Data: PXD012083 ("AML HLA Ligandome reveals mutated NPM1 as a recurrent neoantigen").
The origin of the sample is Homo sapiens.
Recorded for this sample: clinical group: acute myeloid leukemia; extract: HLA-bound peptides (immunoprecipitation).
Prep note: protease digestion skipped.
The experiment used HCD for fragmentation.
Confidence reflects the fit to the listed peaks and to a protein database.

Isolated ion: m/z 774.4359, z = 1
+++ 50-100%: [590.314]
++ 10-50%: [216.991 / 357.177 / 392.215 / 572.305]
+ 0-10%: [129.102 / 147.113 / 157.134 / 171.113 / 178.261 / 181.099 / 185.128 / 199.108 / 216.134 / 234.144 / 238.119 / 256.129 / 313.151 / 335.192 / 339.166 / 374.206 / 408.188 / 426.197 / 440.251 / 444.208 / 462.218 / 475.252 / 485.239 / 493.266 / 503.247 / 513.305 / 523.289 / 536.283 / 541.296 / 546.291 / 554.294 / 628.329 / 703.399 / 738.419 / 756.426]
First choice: ALPTGTSK (high)
Precursor mass error: +0.4 ppm
Share of listed intensity explained: 80%
Backbone bonds with an ion: 7 of 7
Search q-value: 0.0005
Species: Homo sapiens
Stretches of unproven order: none
Interpreted peaks: y1 = 147.113; y2 = 234.144; y3 = 335.192; y4 = 392.215; y5 = 493.266; y6 = 590.314; y7 = 703.399; b2 = 185.128; b5 = 440.251; b6 = 541.296; b7 = 628.329; y1-H2O = 129.102; y2-H2O = 216.134; y4-H2O = 374.206; y5-H2O = 475.252; y6-H2O = 572.305; b6-H2O = 523.289; a2 = 157.134; a6 = 513.305; precursor-H2O = 756.426; int PT-CO = 171.113; int PT = 199.108; int PTG-H2O = 238.119; int PTG = 256.129; int PTGT = 357.177; int PTGTS = 444.208